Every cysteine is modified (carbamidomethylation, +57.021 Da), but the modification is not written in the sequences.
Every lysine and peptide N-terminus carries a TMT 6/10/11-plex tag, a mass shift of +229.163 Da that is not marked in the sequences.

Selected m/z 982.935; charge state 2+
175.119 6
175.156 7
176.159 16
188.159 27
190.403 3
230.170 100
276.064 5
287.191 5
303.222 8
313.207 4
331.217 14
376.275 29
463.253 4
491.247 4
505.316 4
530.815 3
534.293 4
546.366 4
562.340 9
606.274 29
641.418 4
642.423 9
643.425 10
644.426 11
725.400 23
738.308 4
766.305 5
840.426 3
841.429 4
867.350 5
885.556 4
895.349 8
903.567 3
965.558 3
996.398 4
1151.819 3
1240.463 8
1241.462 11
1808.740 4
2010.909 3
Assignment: TCN[Deamidated]CETEDYGEK, probability 0.99
PTMs: deamidation on N3; Elemental formula: C74[13C]8H127N17[15N]2O32S2; Calculated monoisotopic mass: 1963.8545 Da; Bond coverage: 11 of 11; Source protein: Heterogeneous nuclear ribonucleoprotein U (HNRNPU, Q00839); Residues: 388-399; Organism: Homo sapiens; Neutral mass: 1963.855 Da
Annotation: 230.170 -> intact tag, 303.222 -> a1, 331.217 -> b1, 376.275 -> y1, 463.253 -> a2, 491.247 -> b2, 505.316 -> y2, 562.340 -> y3, 606.274 -> b3, 725.400 -> y4, 738.308 -> a4, 766.305 -> b4, 840.426 -> y5, 867.350 -> a5, 895.349 -> b5, 996.398 -> b6, 1240.463 -> b8, 1241.462 -> b8 isotope

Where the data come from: Taxonomy: Homo sapiens. Four biliary tract cancer cell lines were treated with the LAT1-specific inhibitor JPH203 to examine changes in protein expression and phosphorylation signalling. Treated and control samples of each cell line were labelled with tandem mass tags and analysed as whole proteome and as IMAC-enriched phosphoproteome, each labelled set split into several fractions. Recorded for this sample: strain: KKU-213; material: biliary tract cancer cells; extract: whole proteome. Proteolysis was carried out with trypsin. Measurements were performed with Q Exactive as the instrument.